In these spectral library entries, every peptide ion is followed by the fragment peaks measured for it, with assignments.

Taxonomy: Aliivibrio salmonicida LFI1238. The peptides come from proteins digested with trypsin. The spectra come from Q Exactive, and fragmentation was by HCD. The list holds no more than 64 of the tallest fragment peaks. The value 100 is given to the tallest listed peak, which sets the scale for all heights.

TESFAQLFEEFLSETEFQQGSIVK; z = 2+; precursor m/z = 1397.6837
2131.065: 13% "y18"
2017.979: 31% "y17"
1870.909: 28% "y16"
1853.898: 11%
1741.868: 25% "y15"
1613.824: 39% "y14 M+1"
1612.822: 31% "y14"
1465.754: 44% "y13"
1352.670: 100% "y12"
1265.637: 34% "y11"
1136.595: 49% "y10"
1035.554: 19% "y9"
906.506: 36% "y8"
777.378: 18% "b7"
759.435: 22% "y7"
759.366: 23% "b7-H2O"
742.408: 18% "y7-NH3"
664.295: 14% "b6"
646.284: 24% "b6-H2O"
631.377: 34% "y6"
614.351: 14% "y6-NH3"
613.368: 9% "y6-H2O"
611.351: 11%
547.287: 13%
536.234: 16% "b5"
529.276: 13%
518.225: 34% "b5-H2O"
503.319: 47% "y5"
501.237: 9%
500.213: 14%
447.188: 24% "b4-H2O"
446.297: 15% "y4"
437.203: 12%
434.203: 22% "internal SFAQ"
419.192: 13%
417.174: 11%
416.193: 13%
406.160: 19% "internal FEE"
389.183: 10%
372.192: 14%
359.264: 10% "y3"
347.172: 18% "internal FAQ"
346.140: 16%
323.171: 11%
318.129: 24% "b3"
313.186: 13% "internal AQL"
306.144: 16% "internal SFA"
300.119: 41% "b3-H2O"
288.134: 10% "internal SFA-H2O"
277.118: 24% "internal FE"
271.107: 11%
261.159: 10% "internal LF"
259.092: 11% "internal EE"
246.181: 23% "y2"
242.150: 14% "internal QL"
240.134: 11%
235.108: 26% "internal SF"
231.097: 42% "b2"
219.113: 10% "internal FA"
213.087: 14% "b2-H2O"
207.113: 24% "internal SF-CO"
203.102: 15% "a2"
200.103: 23% "internal AQ"
197.128: 12%
Confidence: 99%

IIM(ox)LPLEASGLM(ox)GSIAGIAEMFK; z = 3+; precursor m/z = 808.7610
1270.615: 12% "y12"
1206.614: 9% "y12-CH4SO"
1123.579: 34% "y11"
1066.562: 10% "y10"
1041.562: 9% "b10"
979.529: 22% "y9"
941.434: 4%
897.509: 8% "b8"
866.444: 57% "y8"
826.473: 12% "b7"
815.393: 4%
799.468: 4%
795.405: 57% "y7"
784.423: 7%
763.942: 17%
738.385: 10% "y6"
668.363: 8%
640.361: 7%
625.301: 25% "y5"
584.350: 4% "b5"
554.266: 18% "y4"
546.324: 4%
487.293: 16% "b4"
487.220: 7%
476.218: 8%
453.271: 4% "internal LPLE"
425.221: 23% "y3"
412.221: 4%
411.224: 16% "internal PLEA"
405.180: 8% "internal SGLM(ox)"
402.205: 7%
374.211: 100% "b3"
371.192: 9% "internal GIAE"
358.215: 4%
358.177: 8% "internal M(ox)LP"
340.187: 26% "internal PLE"
332.127: 7% "internal AEM"
294.181: 23% "y2"
289.122: 9%
274.085: 9%
261.127: 24% "internal IM(ox)"
259.093: 8%
243.134: 7% "internal LE"
242.150: 12% "internal IAG"
233.165: 4%
233.132: 20% "internal IM(ox)-CO"
229.118: 8%
227.175: 42% "b2"
226.119: 8%
215.139: 7% "internal LE-CO"
211.144: 20% "internal LP"
205.064: 11% "internal M(ox)G"
201.123: 8% "internal SI"
201.087: 10% "internal EA"
200.139: 4%
199.180: 39% "a2"
197.128: 12%
185.165: 8%
185.129: 11% "internal IA"
183.149: 17% "internal LP-CO"
180.102: 8%
175.119: 10%
171.113: 4% "internal GL"
169.134: 4%
Confidence: 99%

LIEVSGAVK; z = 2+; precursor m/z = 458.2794
689.382: 11% "y7"
671.371: 2% "y7-H2O"
560.340: 5% "y6"
461.271: 6% "y5"
444.208: 3%
426.198: 2%
374.240: 2% "y4"
356.217: 1% "b3"
355.161: 2%
345.140: 1%
317.218: 1% "y3"
315.166: 3% "internal VSGA"
287.171: 2%
251.150: 1%
246.181: 4% "y2"
243.134: 2% "internal IE"
229.118: 1% "internal EV"
227.175: 11% "b2"
216.098: 3% "internal SGA"
215.139: 2% "internal IE-CO"
201.123: 2% "internal EV-CO"
199.180: 57% "a2"
183.113: 2%
156.077: 2%
147.113: 6% "y1"
136.076: 2%
130.086: 2% "y1-NH3"
129.102: 6% "y1-H2O"
120.081: 2%
110.072: 4%
102.055: 2% "immonium E"
101.071: 1%
87.056: 2%
86.097: 100% "immonium L/I"
84.081: 4% "immonium K-NH3"
84.045: 2% "immonium E-H2O"
74.061: 1%
72.081: 8% "immonium V"
70.066: 4%
69.071: 1%
Confidence: 99%

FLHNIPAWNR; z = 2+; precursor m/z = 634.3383
1007.516: 6% "y8"
881.426: 2%
870.456: 33% "y7"
853.431: 4% "y7-NH3"
756.414: 17% "y6"
643.330: 71% "y5"
626.301: 5% "y5-NH3"
625.347: 5% "b5"
597.352: 3% "a5"
546.277: 3% "y4"
512.261: 15% "b4"
504.262: 24% "y8++"
495.749: 4% "y8-NH3++"
484.266: 4% "a4"
475.241: 2% "y3"
458.213: 2% "y3-NH3"
398.218: 21% "b3"
393.187: 3%
380.208: 9% "b3-H2O"
365.193: 14% "internal LHN"
354.228: 2%
347.182: 13%
308.172: 2%
289.161: 3% "y2"
279.144: 2%
272.135: 3% "y2-NH3"
252.109: 34% "internal HN"
251.150: 8% "internal LH"
235.082: 4%
234.124: 2%
234.098: 2%
233.164: 13% "a2"
228.134: 2% "internal NI"
226.118: 2%
224.114: 3% "internal HN-CO"
223.155: 2% "internal LH-CO"
207.087: 5%
204.134: 2%
200.139: 4% "internal NI-CO"
197.128: 3%
195.087: 15%
178.061: 4%
175.119: 14% "y1"
169.133: 4%
169.097: 3% "internal PA"
167.093: 4%
166.061: 4%
159.091: 5% "immonium W"
158.092: 2% "y1-NH3"
155.092: 3%
147.113: 5%
143.118: 2%
138.066: 5%
136.076: 8%
130.086: 3%
130.065: 2%
129.102: 18%
120.081: 28% "immonium F"
115.087: 3%
112.087: 3% "immonium R-NH3"
110.071: 100% "immonium H"
102.055: 2%
101.071: 4%
93.045: 2%
Confidence: 99%